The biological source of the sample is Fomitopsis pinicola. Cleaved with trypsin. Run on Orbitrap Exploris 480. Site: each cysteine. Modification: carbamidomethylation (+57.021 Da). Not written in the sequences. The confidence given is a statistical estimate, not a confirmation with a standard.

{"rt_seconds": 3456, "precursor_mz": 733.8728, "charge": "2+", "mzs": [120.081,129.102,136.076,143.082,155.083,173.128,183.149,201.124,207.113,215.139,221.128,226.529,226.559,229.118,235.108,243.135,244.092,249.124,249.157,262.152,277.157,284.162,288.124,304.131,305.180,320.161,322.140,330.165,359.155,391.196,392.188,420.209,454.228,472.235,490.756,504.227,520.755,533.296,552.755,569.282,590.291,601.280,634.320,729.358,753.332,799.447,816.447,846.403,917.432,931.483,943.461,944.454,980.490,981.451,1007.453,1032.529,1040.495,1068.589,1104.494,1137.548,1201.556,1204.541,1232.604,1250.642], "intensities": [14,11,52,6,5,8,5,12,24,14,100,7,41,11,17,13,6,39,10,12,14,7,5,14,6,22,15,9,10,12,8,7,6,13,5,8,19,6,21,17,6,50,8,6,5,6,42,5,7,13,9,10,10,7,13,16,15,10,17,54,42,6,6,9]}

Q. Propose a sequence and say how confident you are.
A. YASLTDPSVLDTGK
Conf.: 99%

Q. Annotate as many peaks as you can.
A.
mz,ion
136.076,immonium Y
816.447,y8
207.113,a2
235.108,b2
1032.529,y10
322.140,b3
304.131,b3-H2O
931.483,y9
129.102,y1-H2O
330.165,internal-LTD
420.209,y4
284.162,internal-PSV
305.180,y3
533.296,y5
Probably mixed in: TFAATDIYLPPPM[Oxidation]EKDESR [z=3] - b2 249.124, y2 262.152, b3 320.161, b4 391.196, y5 634.320, y8 1007.453, y9 1104.494, y10 1201.556